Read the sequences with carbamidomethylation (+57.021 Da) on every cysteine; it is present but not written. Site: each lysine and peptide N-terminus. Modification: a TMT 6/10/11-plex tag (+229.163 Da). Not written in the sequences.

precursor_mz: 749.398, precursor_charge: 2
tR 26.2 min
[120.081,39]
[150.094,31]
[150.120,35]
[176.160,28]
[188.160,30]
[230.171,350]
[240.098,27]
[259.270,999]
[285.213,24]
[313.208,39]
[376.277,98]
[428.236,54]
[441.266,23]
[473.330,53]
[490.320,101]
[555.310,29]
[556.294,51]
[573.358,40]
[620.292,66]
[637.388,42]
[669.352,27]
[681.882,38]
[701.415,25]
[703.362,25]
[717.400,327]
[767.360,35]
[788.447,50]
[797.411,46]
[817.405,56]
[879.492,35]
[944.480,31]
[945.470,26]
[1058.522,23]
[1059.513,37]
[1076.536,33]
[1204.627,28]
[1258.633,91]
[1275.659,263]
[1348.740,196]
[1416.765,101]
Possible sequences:
1) M[+15.9949]QNNQFNK (0.90)
Elemental formula: C58[13C]8H106N16[15N]2O19S; Calculated mass: 1496.7811 Da; Bond coverage: 4 of 7; Protein: Isoform Beta of Translation initiation factor IF-2 (infB, P17889-2); Location: 1-8; Protein's organism: Bacillus subtilis; Order taken from the database: M1-N3, N4-Q5
Ions assigned:
ion	m/z
y(1)	376.277
y(2)	490.320
y(3)	637.388
y(5)	879.492
b(2)-CH4SO	441.266
b(3)-CH4SO	555.310
b(4)-CH4SO	669.352
b(5)-CH4SO	797.411
b(6)-CH4SO	944.480
b(7)-CH4SO	1058.522
p-CH4SO^2	717.400
imm F	120.081
tag ion	230.171

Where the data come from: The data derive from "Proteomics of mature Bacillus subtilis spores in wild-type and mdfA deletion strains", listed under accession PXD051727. Organism of origin: Bacillus subtilis PY79. Conditions of this sample: strain: PY79; material: mature spores; extract: high pH reversed-phase peptide fraction; fraction: 5. Cleavage enzyme: trypsin. Tandem mass spectra were obtained on Orbitrap Fusion.